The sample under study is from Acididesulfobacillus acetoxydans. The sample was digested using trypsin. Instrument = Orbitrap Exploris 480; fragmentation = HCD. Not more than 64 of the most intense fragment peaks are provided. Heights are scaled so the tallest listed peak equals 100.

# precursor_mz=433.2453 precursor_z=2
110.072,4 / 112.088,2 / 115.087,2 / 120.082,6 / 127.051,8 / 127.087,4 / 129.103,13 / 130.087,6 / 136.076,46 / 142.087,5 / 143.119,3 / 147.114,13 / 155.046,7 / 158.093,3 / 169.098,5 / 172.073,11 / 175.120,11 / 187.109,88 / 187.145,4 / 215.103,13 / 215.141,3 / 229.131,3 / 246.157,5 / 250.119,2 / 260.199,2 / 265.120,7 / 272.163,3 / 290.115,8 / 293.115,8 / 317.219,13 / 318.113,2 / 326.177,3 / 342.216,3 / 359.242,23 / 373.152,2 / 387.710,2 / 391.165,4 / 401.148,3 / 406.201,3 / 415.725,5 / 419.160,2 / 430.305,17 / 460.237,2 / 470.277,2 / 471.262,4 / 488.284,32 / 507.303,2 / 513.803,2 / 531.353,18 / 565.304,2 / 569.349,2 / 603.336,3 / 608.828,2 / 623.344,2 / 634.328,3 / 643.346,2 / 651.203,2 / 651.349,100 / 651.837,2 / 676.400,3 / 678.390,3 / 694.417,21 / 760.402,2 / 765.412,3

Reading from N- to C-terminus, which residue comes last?
K, that is, lysine.

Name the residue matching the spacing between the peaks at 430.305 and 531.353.
A residue mass of 101.048, that of threonine (T), matches the observed gap of 101.048.

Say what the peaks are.
147.11 y1+ +K, 260.20 y2+ +L, 317.22 y3+ +G, 430.31 y4+ +L, 531.35 y5+ +T, 694.42 y6+ +Y, 172.07 b2+ +GN, 129.10 y1-H2O+, 130.09 y1-NH3+, 676.40 y6-H2O+, 155.05 b2-NH3+, 318.11 b3-NH3+, 419.16 b4-NH3+, 272.16 int(TLG), 136.08 immonium Y

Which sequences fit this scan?
GNYTLGLK
P(correct): 99%

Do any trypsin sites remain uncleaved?
The peptide contains none.

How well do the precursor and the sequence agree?
The calculated m/z equals 433.2425; accordingly, the error equals +6.4 ppm.

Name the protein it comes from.
Large ribosomal subunit protein uL5 (rplE, A0A8S0VVW0), residues 126 to 133.